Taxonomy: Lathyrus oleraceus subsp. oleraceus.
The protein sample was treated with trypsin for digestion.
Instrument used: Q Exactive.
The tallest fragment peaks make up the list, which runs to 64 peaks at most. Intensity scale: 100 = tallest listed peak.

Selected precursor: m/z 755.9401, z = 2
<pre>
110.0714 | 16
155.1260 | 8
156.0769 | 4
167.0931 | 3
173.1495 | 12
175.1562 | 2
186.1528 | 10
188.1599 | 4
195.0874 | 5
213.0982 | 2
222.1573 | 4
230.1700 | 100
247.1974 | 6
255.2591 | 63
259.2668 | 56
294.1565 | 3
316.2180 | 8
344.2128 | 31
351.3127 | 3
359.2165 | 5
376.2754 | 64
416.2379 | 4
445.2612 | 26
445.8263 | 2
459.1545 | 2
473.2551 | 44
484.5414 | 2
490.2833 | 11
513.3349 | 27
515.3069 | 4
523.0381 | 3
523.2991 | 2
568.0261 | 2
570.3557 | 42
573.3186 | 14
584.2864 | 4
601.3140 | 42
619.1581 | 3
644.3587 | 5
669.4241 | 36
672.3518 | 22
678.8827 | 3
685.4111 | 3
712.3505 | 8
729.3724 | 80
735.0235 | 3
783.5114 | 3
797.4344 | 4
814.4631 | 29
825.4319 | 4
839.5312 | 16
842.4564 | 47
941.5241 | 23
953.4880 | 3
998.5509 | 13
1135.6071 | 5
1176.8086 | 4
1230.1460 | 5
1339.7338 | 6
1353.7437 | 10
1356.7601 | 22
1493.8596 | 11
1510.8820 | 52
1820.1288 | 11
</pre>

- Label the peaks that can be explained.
  110.0714  imm. H
167.0931  int(GH-28)
195.0874  int(GH)
230.1700  whole tag
294.1565  int(VGH)
316.2180  a1
344.2128  b1
376.2754  y1
445.2612  a2
473.2551  b2
513.3349  y2
570.3557  y3
573.3186  a3
584.2864  b3-17
601.3140  b3
644.3587  a4
669.4241  y4
672.3518  b4
712.3505  b5-17
729.3724  b5
814.4631  a6
825.4319  b6-17
839.5312  y6
842.4564  b6
941.5241  b7
998.5509  b8
1135.6071  b9
1510.8820  prec

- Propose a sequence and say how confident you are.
  (tmt)-NEQAGIVGHK(tmt), 99%

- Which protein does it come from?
  SMP domain-containing protein (KIW84_065611, A0A9D4WDI4, Pisum sativum), residues 67 to 76.